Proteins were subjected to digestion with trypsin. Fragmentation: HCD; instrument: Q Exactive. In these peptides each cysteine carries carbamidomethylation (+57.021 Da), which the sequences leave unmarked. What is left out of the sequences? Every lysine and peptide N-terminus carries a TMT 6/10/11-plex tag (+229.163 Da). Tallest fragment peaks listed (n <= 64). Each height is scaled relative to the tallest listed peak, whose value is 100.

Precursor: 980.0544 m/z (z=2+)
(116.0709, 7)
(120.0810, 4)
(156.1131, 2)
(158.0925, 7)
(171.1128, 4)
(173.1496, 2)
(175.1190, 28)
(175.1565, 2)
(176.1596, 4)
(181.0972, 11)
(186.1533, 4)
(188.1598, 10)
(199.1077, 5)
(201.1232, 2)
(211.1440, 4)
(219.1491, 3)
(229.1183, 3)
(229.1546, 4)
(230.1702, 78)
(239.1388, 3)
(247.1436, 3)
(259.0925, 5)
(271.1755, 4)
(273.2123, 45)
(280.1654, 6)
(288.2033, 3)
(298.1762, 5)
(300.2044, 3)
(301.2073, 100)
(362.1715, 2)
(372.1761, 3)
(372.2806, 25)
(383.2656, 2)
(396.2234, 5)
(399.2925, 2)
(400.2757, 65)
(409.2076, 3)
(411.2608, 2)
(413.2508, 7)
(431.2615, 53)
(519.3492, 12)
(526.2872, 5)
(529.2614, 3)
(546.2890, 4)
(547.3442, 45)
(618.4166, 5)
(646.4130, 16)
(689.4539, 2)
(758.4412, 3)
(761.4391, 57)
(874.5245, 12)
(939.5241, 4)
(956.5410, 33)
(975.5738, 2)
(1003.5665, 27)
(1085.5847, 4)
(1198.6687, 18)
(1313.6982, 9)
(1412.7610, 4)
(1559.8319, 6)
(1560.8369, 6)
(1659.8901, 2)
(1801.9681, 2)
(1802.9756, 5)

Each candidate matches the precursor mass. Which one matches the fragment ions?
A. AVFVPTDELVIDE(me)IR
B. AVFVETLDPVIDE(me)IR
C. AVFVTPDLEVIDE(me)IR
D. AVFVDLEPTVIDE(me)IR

D fits best. Matched b and y ion counts: 12 for A, 12 for B, 12 for C and 18 for D.

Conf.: strong, 90%
Assignments:
  120.0810 immonium F
  158.0925 y1-NH3+
  171.1128 int. PT-CO
  175.1190 y1+
  181.0972 int. PT-H2O
  199.1077 int. PT
  201.1232 int. TV
  219.1491 int. VF-CO
  229.1183 int. DL
  230.1702 tag ion
  247.1436 int. VF
  259.0925 int. DE(me)
  271.1755 y2-NH3+
  273.2123 a1+
  280.1654 int. PTV-H2O
  288.2033 y2+
  298.1762 int. PTV
  301.2073 b1+
  362.1715 int. FVD
  372.1761 int. IDE(me)
  372.2806 a2+
  400.2757 b2+
  411.2608 int. PTVI
  413.2508 y3-H2O+
  431.2615 y3+
  519.3492 a3+
  526.2872 int. PTVID
  529.2614 y4-NH3+
  546.2890 y4+
  547.3442 b3+
  618.4166 a4+
  646.4130 b4+
  758.4412 y6+
  761.4391 b5+
  874.5245 b6+
  956.5410 y8+
  975.5738 a7+
  1003.5665 b7+
  1085.5847 y9+
  1198.6687 y10+
  1313.6982 y11+
  1412.7610 y12+
  1559.8319 y13+
  1560.8369 y13+ iso1